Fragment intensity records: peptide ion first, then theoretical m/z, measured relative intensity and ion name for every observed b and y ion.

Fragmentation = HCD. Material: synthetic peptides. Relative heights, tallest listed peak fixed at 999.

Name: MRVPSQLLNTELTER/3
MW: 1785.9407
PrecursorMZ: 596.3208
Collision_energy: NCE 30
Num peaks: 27
175.119 110 y1
242.639 20 b4^2+
286.155 30 b5^2+
288.149 40 b2
304.162 50 y2
350.184 130 b6^2+
374.695 30 y6^2+
387.217 100 b3
405.209 200 y3
406.726 360 b7^2+
463.268 70 b8^2+
488.259 10 y8^2+
518.293 410 y4
520.289 30 b9^2+
570.813 50 b10^2+
571.302 120 b5
647.336 320 y5
699.361 829 b6
748.384 410 y6
750.407 30 y13^2+
812.445 839 b7
862.427 999 y7
925.529 200 b8
975.511 250 y8
1039.572 70 b9
1088.595 50 y9
1269.662 10 b11

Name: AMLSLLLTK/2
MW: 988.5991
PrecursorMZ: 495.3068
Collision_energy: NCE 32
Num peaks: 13
147.113 70 y1
203.085 549 b2
248.160 200 y2
316.169 60 b3
361.245 190 y3
394.268 40 y7^2+
403.201 40 b4
459.788 20 y8^2+
474.329 220 y4
587.413 240 y5
674.445 799 y6
787.529 999 y7
918.569 50 y8

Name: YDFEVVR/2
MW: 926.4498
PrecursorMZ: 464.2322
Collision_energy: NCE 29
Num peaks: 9
175.119 140 y1
274.187 90 y2
279.098 310 b2
325.187 40 y5^2+
373.256 290 y3
426.166 20 b3
502.298 330 y4
649.367 999 y5
764.394 689 y6